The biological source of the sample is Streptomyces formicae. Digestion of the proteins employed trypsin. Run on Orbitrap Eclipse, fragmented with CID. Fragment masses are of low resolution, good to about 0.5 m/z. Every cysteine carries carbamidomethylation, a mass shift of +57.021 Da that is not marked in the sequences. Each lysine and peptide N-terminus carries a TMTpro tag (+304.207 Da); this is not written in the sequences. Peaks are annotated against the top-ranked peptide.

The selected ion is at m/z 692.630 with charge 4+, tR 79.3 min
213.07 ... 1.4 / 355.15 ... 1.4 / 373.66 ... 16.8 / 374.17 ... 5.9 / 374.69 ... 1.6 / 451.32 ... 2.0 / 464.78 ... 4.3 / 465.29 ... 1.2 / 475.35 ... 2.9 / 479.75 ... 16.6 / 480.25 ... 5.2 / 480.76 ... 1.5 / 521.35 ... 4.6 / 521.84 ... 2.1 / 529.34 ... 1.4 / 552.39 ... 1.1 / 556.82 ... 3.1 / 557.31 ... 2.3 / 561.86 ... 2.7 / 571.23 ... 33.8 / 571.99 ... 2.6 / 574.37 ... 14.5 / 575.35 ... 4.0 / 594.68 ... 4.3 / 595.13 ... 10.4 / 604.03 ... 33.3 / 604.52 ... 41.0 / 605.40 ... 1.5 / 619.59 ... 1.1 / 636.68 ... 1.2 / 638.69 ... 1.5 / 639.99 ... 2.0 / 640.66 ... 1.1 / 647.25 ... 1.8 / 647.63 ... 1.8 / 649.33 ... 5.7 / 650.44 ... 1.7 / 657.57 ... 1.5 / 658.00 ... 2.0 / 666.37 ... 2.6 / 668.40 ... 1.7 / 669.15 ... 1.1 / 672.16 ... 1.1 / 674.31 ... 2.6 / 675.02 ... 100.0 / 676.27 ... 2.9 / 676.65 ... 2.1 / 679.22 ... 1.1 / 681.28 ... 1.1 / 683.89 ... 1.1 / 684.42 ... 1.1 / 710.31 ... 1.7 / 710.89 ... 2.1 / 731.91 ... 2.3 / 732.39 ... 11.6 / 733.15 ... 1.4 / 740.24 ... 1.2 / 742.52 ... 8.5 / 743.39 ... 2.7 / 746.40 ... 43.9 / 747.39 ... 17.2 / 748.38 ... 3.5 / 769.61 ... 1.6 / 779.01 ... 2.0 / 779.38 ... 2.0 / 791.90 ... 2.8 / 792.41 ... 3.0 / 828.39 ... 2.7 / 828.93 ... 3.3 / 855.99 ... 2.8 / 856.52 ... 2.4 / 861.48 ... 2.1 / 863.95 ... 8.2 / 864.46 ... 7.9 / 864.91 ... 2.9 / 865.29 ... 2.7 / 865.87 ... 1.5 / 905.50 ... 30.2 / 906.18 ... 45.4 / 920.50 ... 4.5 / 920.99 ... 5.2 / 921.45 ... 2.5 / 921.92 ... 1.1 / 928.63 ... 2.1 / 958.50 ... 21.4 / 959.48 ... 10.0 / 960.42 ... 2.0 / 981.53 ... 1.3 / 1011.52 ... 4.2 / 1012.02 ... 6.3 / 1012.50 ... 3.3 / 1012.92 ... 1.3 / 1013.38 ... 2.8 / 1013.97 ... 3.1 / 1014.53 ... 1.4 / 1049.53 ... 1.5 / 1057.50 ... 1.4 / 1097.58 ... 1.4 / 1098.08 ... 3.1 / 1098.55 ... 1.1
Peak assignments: 649.33: y5+; 746.40: y6+; 373.66: y6++; 861.48: y7+; 958.50: y8+; 479.75: y8++; 779.01: y13++; 828.39: y14++; 863.95: y15++; 920.50: y16++; 732.39: y19+++; 475.35: b2+; 574.37: b3+; 742.52: b5+; 928.63: b6+; 571.23: b13+++; 905.50: b14++; 604.52: b14+++; 675.02: b10++ or b16+++; 575.35: b3+ 13C; 650.44: y5+ 13C; 743.39: b5+ 13C; 747.39: y6+ 13C; 959.48: y8+ 13C
Candidate: AVVPAWLAVHPHQVPDPPVYDR
P(correct): 99%
Modifications: only the fixed ones | Chemical formula: C124[13C]7H196N32[15N]2O32 | Calculated monoisotopic mass: 2766.4930 Da | Bonds covered: 12 of 21 | From protein: Alpha/beta hydrolase fold (KY5_7104, A0A291QKM5) | Position in protein: 177-198 | Species: Streptomyces formicae | Measured neutral mass: 2766.491 Da | Order taken from the database: A1-V2, P4-A5, H10-Q13, P18-R22